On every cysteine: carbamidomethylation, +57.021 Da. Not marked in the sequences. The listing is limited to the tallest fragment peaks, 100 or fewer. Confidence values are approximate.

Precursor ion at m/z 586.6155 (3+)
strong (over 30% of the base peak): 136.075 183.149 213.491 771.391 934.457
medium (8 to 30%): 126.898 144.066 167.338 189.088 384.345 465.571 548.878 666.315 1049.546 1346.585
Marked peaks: {"immonium Y": 136.075, "a2": 189.088, "y10²⁺": 666.315, "y6": 771.391, "y7": 934.457}
Peptide call: DTPLYFSYSHLVCR (0.60) / another sequence or form (0.40)

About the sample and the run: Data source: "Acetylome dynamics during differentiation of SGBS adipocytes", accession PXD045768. Species sampled: Homo sapiens. Sample details: strain: SGBS; material: differentiating adipocytes (cells); treatment: adipogenic differentiation; extract: acetyl-lysine immunoaffinity enriched peptides. Protein digestion was performed with trypsin. Source instrument: Q Exactive HF.